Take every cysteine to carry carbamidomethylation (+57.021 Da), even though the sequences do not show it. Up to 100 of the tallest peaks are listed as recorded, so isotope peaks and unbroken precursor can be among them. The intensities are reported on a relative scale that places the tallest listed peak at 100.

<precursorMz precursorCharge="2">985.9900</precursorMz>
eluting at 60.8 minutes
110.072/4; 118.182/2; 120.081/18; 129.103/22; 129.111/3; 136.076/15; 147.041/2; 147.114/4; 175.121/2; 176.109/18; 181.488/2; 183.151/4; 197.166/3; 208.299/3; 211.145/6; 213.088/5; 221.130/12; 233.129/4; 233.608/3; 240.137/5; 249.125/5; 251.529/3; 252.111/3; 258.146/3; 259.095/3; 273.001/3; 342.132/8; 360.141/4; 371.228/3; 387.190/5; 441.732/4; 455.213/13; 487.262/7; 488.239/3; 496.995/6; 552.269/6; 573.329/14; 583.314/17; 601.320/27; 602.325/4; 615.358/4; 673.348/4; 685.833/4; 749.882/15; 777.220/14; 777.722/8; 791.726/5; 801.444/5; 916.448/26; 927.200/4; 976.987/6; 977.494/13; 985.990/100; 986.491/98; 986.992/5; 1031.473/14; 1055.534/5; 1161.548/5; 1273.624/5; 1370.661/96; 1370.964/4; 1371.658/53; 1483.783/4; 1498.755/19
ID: KEETLPLEDGWWGPGTR (confidence 99%)
Elemental formula: C89H131N23O28; Monoisotopic mass: 1969.9534 Da; Error: +6.1 ppm; Intensity explained: 69%; Backbone bonds with an ion: 10 of 16; Protein: Epoxide hydrolase 1 (EPHX1, P07099); Position in protein: 23-39
Ions assigned: {"175.121": "y1", "183.151": "int(LP-28)", "211.145": "int(LP)", "240.137": "b2-18", "258.146": "b2", "259.095": "int(EE)", "342.132": "int(EET-18)", "360.141": "int(EET)", "387.190": "b3", "455.213": "int(PLED)", "487.262": "y5", "488.239": "b4", "573.329": "a5", "583.314": "b5-18", "601.320": "b5", "602.325": "b5 13C", "673.348": "y6", "685.833": "y12^2+", "916.448": "y8", "976.987": "p-18^2+", "977.494": "p-18^2+ 13C", "985.990": "p^2+", "986.491": "p^2+ 13C", "986.992": "p^2+ 13C2", "1031.473": "y9", "1055.534": "b9", "1273.624": "y11", "1370.661": "y12", "1371.658": "y12 13C"}

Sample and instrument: This sample is of Homo sapiens origin. The peptide ions were fragmented by HCD.